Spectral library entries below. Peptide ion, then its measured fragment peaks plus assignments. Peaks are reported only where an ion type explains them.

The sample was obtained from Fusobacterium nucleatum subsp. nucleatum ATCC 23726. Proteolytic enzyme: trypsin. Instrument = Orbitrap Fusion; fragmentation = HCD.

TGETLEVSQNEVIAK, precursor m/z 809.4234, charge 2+
peak 147.113 284 <y(1)>
peak 159.077 573 <b(2)>
peak 187.072 211 <internal GE>
peak 187.144 340 <internal TL-CO>
peak 200.140 475 <y(2)-H2O>
peak 213.087 247 <internal ET-H2O>
peak 215.139 340 <internal TL>
peak 218.150 490 <y(2)>
peak 231.098 257 <internal ET>
peak 244.093 220 <internal NE>
peak 270.109 381 <b(3)-H2O>
peak 288.120 775 <b(3)>
peak 331.235 420 <y(3)>
peak 343.162 394 <internal NEV>
peak 344.183 207 <internal ETL>
peak 371.157 550 <b(4)-H2O>
peak 389.168 304 <b(4)>
peak 430.304 281 <y(4)>
peak 456.247 240 <internal NEVI>
peak 459.185 338 <internal SQNE>
peak 484.242 239 <b(5)-H2O>
peak 613.285 202 <b(6)-H2O>
peak 673.390 200 <y(6)>
peak 888.482 999 <y(8)>
peak 987.550 598 <y(9)>
peak 1116.593 578 <y(10)>
peak 1229.677 204 <y(11)>
Confidence: secure, 99%

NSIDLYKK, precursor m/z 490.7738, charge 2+
peak 129.102 999 <y(1)-H2O>
peak 130.087 202 <y(1)-NH3>
peak 136.076 644 <imm(Y)>
peak 147.113 306 <y(1)>
peak 174.088 417 <a(2)>
peak 184.072 107 <b(2)-H2O>
peak 202.083 315 <b(2)>
peak 257.198 82 <y(2)-H2O>
peak 275.209 387 <y(2)>
peak 316.151 141 <internal SID>
peak 342.203 142 <internal IDL>
peak 438.272 194 <y(3)>
peak 551.357 205 <y(4)>
peak 666.384 404 <y(5)>
peak 688.328 107 <b(6)-H2O>
peak 706.338 317 <b(6)>
peak 779.468 129 <y(6)>
peak 866.501 91 <y(7)>
Confidence: secure, 99%

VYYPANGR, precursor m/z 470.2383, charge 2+
peak 136.076 999 <imm(Y)>
peak 158.093 77 <y(1)-NH3>
peak 175.119 346 <y(1)>
peak 235.145 541 <a(2)>
peak 257.641 200 <y(5)++>
peak 263.140 143 <b(2)>
peak 417.221 140 <y(4)>
peak 497.248 84 <y(5)-NH3>
peak 514.274 767 <y(5)>
peak 660.314 87 <y(6)-NH3>
peak 677.337 327 <y(6)>
Confidence: secure, 98%

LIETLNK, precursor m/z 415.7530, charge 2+
peak 129.103 826 <y(1)-H2O>
peak 130.087 217 <y(1)-NH3>
peak 147.113 429 <y(1)>
peak 199.181 999 <a(2)>
peak 227.176 125 <b(2)>
peak 243.146 88 <y(2)-H2O>
peak 244.130 294 <y(2)-NH3>
peak 261.156 822 <y(2)>
peak 326.172 193 <internal IET-H2O>
peak 344.183 111 <internal IET>
peak 374.240 148 <y(3)>
peak 475.288 148 <y(4)>
peak 586.324 106 <y(5)-H2O>
peak 604.331 178 <y(5)>
Confidence: secure, 98%

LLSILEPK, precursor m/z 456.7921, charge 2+
peak 129.102 284 <y(1)-H2O>
peak 130.086 75 <y(1)-NH3>
peak 147.113 173 <y(1)>
peak 173.129 189 <internal LS-CO>
peak 199.181 660 <a(2)>
peak 201.124 461 <internal LS>
peak 215.139 31 <internal LE-CO>
peak 226.155 159 <y(2)-H2O>
peak 227.176 143 <b(2)>
peak 243.134 100 <internal LE>
peak 244.166 999 <y(2)>
peak 296.197 121 <b(3)-H2O>
peak 314.208 186 <b(3)>
peak 355.198 277 <y(3)-H2O>
peak 373.209 37 <y(3)>
peak 443.251 51 <internal SILE>
peak 486.293 86 <y(4)>
peak 599.378 33 <y(5)>
peak 686.409 190 <y(6)>
Confidence: secure, 99%